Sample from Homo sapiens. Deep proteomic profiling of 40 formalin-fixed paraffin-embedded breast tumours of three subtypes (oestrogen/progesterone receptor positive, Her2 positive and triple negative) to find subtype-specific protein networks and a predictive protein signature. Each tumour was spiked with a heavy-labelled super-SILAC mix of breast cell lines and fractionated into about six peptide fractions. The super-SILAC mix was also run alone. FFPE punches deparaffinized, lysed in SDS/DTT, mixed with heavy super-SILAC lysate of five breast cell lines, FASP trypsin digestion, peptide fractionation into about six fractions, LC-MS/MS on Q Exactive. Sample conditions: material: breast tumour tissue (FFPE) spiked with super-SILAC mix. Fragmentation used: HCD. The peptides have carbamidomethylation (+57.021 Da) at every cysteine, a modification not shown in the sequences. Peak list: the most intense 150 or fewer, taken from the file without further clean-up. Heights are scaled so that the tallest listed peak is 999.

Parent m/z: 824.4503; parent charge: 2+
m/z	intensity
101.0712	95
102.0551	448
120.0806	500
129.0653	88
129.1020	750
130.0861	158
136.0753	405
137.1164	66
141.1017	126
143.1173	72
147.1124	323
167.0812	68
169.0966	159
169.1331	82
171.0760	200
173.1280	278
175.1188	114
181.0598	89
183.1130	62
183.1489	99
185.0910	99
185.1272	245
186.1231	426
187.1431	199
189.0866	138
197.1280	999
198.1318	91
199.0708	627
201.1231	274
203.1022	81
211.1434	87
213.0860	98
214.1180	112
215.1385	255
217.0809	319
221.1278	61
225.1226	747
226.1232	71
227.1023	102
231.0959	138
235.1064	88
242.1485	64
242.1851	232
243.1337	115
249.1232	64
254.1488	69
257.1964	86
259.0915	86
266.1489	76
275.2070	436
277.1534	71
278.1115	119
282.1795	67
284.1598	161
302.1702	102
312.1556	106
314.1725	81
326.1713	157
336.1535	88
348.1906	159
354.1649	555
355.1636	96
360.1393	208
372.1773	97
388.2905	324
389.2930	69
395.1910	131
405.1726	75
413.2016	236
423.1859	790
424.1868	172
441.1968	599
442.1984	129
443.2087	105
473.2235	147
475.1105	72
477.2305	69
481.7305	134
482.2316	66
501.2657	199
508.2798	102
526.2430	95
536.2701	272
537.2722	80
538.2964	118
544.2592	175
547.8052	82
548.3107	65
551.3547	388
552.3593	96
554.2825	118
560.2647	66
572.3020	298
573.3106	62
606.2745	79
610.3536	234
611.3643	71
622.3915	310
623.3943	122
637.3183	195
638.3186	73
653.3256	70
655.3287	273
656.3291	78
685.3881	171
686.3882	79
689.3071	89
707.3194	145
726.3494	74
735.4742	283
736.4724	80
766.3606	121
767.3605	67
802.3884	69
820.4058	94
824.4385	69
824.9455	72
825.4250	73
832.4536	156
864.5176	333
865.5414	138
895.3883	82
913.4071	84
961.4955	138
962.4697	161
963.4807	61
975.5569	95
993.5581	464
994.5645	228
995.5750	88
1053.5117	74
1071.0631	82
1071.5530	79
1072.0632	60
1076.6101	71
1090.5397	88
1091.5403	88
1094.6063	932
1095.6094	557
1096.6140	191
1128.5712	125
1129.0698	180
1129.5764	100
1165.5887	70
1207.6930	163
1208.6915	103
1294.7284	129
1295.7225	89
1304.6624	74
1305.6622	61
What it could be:
1) [-17.0265]-QIESLTEELAYLKK, probability 0.99
Mods: cyclisation to pyroglutamate on the N-terminus
Error: +5.7 ppm
Explained intensity: 70%
Source protein: Keratin, type I cytoskeletal 10 (KRT10, P13645)
Residues: 272-285
Measured neutral mass: 1646.886 Da
Marked peaks:
- 147.1124: y1
- 275.2070: y2
- 388.2905: y3
- 551.3547: y4
- 622.3915: y5
- 735.4742: y6
- 864.5176: y7
- 993.5581: y8
- 1094.6063: y9
- 547.8052: y9++
- 1207.6930: y10
- 1294.7284: y11
- 225.1226: b2
- 354.1649: b3
- 441.1968: b4
- 554.2825: b5
- 655.3287: b6
- 913.4071: b8
- 129.1020: y1-H2O
- 130.0861: y1-NH3
- 257.1964: y2-H2O
- 975.5569: y8-H2O
- 336.1535: b3-H2O
- 423.1859: b4-H2O
- 536.2701: b5-H2O
- 637.3183: b6-H2O
- 766.3606: b7-H2O
- 197.1280: a2
- 326.1713: a3
- 413.2016: a4
- 824.4385: parent++
- 173.1280: int SL-CO
- 183.1130: int SL-H2O
- 185.1272: int LA
- 187.1431: int LT-CO
- 189.0866: int ES-CO
- 199.0708: int ES-H2O
- 201.1231: int SL
- 203.1022: int TE-CO
- 213.0860: int TE-H2O
- 215.1385: int LT
- 217.0809: int ES
- 231.0959: int TE
- 235.1064: int AY
- 242.1851: int LK
- 243.1337: int IE
- 259.0915: int EE
- 277.1534: int YL
- 284.1598: int SLT-H2O
- 302.1702: int SLT
- 314.1725: int ELA
- 348.1906: int LAY
- 360.1393: int TEE
- 372.1773: int EEL
- 473.2235: int LTEE
- 477.2305: int ELAY
- 101.0712: imm. Q
- 102.0551: imm. E
- 136.0753: imm. Y
- 198.1318: a2 M+1
- 226.1232: b2 M+1
- 389.2930: y3 M+1
- 424.1868: b4-H2O M+1
- 442.1984: b4 M+1
- 537.2722: b5-H2O M+1
- 548.3107: y9++ M+1
- 552.3593: y4 M+1
- 623.3943: y5 M+1
- 638.3186: b6-H2O M+1
- 656.3291: b6 M+1
- 736.4724: y6 M+1
- 767.3605: b7-H2O M+1
- 824.9455: parent++ M+1
- 994.5645: y8 M+1
- 995.5750: y8 M+2
- 1095.6094: y9 M+1
- 1096.6140: y9 M+2
- 1208.6915: y10 M+1
- 1295.7225: y11 M+1